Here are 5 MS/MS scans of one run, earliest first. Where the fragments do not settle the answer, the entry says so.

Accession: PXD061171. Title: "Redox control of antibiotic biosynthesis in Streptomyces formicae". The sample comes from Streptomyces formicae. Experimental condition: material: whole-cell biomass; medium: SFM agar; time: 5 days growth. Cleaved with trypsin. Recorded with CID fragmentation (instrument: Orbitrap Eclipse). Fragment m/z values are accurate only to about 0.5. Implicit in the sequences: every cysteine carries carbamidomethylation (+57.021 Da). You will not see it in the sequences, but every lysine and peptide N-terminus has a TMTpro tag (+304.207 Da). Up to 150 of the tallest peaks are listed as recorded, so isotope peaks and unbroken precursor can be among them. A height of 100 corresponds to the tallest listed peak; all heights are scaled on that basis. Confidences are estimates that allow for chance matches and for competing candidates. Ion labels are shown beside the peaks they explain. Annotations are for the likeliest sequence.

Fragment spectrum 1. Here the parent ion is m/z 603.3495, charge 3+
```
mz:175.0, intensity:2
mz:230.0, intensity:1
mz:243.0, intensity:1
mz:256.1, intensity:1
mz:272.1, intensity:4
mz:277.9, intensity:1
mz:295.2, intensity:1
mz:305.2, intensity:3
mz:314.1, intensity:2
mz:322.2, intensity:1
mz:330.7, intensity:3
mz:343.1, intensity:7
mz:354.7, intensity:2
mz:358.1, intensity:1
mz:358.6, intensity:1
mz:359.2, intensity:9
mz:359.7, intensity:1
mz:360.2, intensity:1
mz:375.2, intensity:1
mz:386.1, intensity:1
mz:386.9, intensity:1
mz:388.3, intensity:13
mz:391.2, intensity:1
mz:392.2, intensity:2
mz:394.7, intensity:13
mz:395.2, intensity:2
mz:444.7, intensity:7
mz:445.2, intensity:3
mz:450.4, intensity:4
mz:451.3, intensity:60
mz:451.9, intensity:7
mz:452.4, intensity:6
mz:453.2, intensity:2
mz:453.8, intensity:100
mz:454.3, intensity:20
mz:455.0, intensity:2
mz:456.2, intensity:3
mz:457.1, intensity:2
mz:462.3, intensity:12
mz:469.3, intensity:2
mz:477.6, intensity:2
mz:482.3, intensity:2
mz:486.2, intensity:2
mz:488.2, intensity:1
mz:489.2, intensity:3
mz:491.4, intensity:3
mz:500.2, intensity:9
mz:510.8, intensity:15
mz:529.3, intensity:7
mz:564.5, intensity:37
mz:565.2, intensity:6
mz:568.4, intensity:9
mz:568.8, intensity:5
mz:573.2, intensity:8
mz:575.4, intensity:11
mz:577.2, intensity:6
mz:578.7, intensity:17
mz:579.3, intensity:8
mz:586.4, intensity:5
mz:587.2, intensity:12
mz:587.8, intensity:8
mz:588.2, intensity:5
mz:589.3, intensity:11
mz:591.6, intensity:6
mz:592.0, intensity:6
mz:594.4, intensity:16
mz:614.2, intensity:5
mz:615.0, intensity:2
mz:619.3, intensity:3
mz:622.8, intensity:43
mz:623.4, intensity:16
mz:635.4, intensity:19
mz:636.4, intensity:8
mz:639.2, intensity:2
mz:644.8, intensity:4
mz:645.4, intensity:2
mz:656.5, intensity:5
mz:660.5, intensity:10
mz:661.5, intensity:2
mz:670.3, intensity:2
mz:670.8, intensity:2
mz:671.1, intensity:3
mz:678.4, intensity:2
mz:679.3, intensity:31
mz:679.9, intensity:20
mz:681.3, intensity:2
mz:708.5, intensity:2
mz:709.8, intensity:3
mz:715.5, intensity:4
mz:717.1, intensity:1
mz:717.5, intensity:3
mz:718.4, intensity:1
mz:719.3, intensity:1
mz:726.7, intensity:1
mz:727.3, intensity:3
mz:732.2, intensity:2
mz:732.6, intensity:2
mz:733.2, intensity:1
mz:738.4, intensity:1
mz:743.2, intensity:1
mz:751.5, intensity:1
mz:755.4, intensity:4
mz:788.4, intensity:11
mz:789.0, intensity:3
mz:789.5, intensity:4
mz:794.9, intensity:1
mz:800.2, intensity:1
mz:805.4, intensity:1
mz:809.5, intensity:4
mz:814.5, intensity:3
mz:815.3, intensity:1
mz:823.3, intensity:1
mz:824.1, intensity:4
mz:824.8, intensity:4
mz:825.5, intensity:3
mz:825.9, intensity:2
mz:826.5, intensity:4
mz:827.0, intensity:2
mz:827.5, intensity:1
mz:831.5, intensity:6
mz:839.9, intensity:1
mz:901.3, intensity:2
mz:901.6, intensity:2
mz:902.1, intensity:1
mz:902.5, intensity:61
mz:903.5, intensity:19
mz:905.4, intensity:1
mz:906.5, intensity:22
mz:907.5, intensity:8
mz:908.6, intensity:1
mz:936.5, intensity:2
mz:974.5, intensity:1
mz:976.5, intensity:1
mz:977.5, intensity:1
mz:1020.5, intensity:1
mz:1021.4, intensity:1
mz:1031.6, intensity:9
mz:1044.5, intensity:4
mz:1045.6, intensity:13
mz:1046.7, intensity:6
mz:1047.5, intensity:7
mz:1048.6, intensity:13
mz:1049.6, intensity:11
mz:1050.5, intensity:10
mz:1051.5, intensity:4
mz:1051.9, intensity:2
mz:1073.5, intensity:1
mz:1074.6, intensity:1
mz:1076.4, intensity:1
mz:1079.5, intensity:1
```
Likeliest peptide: no reliable match

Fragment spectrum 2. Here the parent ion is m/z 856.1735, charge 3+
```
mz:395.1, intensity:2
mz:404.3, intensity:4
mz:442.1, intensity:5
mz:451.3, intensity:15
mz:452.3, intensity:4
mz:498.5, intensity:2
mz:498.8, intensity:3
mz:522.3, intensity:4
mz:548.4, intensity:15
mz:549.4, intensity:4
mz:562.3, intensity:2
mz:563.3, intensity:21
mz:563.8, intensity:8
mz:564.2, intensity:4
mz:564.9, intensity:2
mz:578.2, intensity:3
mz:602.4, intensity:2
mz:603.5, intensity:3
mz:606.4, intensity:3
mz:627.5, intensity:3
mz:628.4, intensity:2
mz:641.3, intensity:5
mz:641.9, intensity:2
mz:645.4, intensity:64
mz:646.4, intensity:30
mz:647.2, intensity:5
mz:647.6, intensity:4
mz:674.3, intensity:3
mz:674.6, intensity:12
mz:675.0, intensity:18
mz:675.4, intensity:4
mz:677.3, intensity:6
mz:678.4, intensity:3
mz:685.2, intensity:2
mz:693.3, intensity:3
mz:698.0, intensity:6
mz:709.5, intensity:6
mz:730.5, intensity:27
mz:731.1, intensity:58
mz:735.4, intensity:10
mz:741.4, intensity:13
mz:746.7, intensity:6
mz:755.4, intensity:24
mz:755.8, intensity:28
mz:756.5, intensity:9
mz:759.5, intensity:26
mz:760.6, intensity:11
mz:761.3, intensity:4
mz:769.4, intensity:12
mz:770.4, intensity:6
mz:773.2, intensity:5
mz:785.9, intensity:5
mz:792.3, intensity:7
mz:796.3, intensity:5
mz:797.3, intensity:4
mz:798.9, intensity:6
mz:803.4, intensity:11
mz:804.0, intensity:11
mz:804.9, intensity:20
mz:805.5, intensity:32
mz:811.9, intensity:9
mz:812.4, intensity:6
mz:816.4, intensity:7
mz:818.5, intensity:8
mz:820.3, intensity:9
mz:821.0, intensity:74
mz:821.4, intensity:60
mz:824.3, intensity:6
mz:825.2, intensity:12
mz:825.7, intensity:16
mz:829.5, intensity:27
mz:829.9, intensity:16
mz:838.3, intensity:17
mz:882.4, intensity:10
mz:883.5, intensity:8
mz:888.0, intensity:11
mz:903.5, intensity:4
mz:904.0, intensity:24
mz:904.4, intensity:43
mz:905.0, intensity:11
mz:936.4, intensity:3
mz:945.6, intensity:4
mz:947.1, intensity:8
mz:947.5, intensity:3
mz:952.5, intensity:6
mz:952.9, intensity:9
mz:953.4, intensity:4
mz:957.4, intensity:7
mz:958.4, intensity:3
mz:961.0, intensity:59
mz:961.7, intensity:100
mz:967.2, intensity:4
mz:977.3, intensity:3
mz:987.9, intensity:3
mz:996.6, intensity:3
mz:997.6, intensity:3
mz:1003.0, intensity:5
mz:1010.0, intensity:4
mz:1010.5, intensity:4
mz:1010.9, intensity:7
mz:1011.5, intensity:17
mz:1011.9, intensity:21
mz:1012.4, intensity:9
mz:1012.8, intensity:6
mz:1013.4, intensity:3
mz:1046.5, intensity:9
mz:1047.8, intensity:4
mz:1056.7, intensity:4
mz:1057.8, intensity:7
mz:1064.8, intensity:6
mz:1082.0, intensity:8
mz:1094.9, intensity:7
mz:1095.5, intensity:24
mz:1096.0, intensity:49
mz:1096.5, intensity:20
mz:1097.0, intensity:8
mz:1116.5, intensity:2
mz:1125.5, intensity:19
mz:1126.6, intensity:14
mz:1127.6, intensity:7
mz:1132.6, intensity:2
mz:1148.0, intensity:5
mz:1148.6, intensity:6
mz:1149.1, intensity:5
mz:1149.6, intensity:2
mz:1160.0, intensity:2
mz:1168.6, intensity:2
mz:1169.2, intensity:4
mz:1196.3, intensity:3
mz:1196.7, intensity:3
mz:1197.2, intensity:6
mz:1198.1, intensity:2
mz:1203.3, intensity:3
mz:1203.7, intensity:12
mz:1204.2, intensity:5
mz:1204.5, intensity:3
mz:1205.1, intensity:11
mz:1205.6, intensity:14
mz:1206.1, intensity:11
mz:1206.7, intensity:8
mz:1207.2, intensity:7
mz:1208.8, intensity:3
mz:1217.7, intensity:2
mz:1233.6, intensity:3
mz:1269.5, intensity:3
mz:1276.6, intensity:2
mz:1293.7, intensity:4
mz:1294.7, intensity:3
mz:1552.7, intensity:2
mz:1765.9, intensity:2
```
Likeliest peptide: unassigned

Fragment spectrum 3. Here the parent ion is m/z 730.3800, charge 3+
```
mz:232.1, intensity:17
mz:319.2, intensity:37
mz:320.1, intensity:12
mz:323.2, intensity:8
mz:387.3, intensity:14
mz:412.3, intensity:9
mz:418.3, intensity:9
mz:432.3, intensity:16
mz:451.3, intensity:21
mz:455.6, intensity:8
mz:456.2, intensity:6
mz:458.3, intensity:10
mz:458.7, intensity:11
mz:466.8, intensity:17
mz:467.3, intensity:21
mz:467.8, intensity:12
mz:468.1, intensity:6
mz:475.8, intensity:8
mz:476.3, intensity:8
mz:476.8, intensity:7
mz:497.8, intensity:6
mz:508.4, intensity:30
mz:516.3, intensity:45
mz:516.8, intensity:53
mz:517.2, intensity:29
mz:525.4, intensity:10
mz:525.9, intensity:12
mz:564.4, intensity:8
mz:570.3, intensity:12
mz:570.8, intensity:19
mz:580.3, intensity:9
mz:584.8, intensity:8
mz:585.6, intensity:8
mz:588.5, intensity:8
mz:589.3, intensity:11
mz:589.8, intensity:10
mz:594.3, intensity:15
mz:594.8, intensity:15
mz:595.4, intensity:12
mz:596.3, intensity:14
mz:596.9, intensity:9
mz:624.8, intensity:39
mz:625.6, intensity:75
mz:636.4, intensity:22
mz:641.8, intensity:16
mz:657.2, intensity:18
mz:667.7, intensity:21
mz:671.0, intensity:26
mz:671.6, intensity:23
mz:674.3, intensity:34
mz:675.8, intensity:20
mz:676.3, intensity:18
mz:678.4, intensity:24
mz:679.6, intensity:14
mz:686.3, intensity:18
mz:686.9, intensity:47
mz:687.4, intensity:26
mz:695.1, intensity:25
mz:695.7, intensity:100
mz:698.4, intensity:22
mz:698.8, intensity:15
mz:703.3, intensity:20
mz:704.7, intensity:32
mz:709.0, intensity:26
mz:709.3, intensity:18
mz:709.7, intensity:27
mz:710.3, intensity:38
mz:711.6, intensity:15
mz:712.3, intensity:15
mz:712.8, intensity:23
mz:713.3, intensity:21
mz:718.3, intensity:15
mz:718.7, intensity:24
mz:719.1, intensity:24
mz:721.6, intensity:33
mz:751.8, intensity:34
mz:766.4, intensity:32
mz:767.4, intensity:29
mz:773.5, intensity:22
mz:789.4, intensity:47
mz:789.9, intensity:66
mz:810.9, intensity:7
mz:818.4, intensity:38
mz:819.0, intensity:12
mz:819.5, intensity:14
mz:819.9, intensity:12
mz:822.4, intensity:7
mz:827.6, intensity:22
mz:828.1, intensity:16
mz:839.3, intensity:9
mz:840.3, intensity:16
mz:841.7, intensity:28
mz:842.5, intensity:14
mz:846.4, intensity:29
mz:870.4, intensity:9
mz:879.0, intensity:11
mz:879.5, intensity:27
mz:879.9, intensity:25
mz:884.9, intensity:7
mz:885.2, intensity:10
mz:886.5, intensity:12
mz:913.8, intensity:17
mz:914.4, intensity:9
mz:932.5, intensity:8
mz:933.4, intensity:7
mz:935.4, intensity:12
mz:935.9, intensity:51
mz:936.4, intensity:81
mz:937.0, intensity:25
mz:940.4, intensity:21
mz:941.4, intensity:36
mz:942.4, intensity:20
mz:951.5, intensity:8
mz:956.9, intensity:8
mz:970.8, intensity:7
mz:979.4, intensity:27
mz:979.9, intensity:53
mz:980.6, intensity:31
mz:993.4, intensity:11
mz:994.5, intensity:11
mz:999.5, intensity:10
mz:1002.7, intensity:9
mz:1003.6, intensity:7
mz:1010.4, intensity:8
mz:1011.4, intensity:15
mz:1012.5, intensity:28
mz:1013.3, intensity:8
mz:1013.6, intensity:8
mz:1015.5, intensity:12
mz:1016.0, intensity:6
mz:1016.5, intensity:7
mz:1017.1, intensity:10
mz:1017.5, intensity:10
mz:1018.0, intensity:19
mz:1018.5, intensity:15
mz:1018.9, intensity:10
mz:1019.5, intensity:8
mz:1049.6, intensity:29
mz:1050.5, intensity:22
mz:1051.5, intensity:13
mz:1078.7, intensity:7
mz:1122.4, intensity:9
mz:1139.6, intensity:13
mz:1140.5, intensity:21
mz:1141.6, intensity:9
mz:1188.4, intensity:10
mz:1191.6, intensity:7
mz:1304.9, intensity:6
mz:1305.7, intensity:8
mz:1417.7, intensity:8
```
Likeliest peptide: no confident match

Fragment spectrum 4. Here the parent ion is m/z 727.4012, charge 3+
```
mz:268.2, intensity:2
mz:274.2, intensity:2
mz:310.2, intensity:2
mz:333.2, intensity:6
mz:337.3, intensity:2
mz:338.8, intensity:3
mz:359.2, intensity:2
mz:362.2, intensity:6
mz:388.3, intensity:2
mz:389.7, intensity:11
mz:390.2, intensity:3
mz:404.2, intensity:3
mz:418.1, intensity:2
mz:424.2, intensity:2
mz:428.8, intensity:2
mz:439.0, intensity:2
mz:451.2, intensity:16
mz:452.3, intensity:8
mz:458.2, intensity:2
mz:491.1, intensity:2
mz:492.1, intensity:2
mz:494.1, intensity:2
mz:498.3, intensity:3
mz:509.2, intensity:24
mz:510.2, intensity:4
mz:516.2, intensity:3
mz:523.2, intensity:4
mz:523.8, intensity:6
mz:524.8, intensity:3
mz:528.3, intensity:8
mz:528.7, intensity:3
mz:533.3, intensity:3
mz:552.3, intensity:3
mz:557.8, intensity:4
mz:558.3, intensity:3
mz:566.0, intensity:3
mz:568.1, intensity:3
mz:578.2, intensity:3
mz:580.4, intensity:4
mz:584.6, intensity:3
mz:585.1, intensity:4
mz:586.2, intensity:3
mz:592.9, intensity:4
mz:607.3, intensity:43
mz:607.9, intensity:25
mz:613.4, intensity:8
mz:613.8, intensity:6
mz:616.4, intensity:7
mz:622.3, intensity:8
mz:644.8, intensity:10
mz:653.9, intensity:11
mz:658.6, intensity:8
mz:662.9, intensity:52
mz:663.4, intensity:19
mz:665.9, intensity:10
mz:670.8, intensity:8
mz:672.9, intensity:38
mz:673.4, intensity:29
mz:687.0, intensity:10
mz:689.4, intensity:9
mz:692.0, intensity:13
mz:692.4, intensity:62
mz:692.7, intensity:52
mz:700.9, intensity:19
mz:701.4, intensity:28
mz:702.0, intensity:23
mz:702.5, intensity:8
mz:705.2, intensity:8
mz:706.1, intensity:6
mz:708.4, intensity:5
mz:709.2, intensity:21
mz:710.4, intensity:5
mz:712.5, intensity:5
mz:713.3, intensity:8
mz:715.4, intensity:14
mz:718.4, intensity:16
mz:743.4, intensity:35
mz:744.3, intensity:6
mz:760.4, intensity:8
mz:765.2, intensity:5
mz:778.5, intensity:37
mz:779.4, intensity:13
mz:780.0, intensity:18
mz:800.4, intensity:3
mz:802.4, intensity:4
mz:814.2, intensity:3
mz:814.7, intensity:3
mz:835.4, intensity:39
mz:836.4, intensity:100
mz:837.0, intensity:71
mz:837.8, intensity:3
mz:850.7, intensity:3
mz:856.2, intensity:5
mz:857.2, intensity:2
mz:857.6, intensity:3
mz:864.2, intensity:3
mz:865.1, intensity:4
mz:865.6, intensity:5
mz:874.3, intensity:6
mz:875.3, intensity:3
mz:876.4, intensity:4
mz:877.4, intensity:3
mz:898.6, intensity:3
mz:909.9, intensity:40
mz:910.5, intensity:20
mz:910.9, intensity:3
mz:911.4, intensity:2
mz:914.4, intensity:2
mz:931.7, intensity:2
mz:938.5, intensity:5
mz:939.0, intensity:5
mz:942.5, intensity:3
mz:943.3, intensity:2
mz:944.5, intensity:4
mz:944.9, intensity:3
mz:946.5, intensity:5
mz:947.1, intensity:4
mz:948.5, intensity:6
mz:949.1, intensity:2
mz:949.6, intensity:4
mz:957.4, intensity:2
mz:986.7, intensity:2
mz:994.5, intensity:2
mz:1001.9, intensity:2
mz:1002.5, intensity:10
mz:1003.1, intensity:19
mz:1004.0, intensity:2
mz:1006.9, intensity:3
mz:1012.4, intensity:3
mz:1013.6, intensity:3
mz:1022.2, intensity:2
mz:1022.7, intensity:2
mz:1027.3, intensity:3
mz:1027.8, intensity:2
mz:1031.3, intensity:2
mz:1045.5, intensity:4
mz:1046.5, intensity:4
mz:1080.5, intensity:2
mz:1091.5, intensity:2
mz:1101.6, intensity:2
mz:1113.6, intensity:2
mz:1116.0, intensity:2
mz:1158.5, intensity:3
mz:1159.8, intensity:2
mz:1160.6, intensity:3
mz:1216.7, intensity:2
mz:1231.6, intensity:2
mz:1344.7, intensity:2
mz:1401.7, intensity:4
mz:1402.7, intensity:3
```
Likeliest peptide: no peptide assigned

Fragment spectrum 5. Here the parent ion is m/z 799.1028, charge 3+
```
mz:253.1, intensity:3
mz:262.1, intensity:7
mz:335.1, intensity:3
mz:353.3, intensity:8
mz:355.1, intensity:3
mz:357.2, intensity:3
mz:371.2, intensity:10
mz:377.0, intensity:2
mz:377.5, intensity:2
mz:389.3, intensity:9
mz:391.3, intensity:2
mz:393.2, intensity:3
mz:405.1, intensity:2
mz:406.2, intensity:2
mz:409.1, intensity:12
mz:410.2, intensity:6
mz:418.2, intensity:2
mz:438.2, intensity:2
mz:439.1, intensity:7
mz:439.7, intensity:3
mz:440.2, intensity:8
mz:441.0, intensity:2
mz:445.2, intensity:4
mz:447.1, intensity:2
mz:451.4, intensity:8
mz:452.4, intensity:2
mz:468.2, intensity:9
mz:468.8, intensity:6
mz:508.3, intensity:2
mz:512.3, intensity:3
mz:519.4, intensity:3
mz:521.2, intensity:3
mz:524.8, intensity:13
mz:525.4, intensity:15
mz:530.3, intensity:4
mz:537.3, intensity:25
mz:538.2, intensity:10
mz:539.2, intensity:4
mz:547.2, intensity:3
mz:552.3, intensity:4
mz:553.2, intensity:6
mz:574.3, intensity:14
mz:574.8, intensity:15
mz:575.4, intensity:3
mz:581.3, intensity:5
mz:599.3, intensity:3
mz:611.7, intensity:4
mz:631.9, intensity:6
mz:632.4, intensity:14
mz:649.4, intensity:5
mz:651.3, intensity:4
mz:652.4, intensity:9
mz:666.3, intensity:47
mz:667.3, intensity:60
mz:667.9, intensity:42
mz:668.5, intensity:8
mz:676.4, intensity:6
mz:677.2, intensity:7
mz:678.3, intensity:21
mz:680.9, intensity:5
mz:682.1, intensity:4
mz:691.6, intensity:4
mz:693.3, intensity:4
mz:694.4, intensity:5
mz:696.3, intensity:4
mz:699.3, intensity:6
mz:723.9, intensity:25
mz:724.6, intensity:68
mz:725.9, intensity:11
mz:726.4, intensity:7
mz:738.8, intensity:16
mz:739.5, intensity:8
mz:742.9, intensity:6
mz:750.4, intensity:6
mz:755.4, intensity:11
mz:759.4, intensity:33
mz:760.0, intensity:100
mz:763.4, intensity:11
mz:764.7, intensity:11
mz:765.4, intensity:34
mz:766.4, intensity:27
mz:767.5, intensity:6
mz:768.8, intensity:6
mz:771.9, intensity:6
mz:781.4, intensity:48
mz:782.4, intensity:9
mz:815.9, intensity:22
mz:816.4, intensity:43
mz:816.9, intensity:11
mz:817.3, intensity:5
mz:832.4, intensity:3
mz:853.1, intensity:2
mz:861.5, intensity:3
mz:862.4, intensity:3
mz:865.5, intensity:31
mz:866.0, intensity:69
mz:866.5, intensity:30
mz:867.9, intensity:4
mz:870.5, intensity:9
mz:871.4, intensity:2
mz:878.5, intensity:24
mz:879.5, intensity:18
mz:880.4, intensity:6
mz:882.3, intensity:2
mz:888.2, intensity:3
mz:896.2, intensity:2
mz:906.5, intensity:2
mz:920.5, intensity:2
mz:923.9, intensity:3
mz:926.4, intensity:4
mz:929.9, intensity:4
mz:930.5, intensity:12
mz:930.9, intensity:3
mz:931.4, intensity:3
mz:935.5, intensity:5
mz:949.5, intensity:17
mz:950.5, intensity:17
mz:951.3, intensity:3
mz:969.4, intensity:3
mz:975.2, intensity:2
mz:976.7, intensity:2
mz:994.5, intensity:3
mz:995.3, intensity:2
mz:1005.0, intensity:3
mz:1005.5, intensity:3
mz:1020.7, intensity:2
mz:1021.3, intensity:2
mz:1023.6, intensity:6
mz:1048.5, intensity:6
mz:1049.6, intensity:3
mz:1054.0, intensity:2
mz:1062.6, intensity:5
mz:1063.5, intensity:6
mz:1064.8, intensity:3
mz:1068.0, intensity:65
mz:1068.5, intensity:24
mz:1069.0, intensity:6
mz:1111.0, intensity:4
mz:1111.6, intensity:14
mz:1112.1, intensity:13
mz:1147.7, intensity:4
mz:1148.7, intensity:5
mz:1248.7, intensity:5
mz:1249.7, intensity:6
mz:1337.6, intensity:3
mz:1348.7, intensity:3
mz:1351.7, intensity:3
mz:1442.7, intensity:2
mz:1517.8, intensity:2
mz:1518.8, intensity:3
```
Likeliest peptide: none found